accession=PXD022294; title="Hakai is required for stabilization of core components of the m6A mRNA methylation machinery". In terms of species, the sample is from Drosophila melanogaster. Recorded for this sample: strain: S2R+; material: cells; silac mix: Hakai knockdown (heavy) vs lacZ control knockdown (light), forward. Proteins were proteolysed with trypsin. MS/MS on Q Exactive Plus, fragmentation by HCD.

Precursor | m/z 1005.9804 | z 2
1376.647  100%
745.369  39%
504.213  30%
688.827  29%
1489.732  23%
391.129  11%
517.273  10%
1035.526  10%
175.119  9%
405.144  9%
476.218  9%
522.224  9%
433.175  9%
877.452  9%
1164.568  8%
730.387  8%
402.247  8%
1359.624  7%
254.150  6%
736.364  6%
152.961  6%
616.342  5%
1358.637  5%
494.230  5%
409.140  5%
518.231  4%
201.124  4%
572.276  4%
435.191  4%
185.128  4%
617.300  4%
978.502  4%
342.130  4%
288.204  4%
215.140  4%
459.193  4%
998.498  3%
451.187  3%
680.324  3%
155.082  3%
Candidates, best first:
#1 AC(triox)VSILPDEGTFNVDNIR 85%
#2 something unlisted 15%
Calculated mass: 2009.9364 Da | Intensity explained: 86% | Source protein: T-complex protein 1 subunit theta (CCT8, Q7K3J0) | Protein's organism: Drosophila melanogaster | Observed mass: 2009.946 Da
Ions assigned:
* 175.119 = y1
* 288.204 = y2
* 402.247 = y3
* 517.273 = y4
* 616.342 = y5
* 730.387 = y6
* 877.452 = y7
* 978.502 = y8
* 1035.526 = y9
* 1164.568 = y10
* 1376.647 = y12
* 688.827 = y12++
* 1489.732 = y13
* 745.369 = y13++
* 409.140 = b4
* 522.224 = b5
* 1358.637 = y12-H2O
* 1359.624 = y12-NH3
* 736.364 = y13-H2O++
* 391.129 = b4-H2O
* 504.213 = b5-H2O
* 617.300 = b6-H2O
* 494.230 = a5
* 201.124 = internal SI
* 342.130 = internal PDE
* 435.191 = internal EGTF
* 451.187 = internal C(triox)VSI
* 476.218 = internal FNVD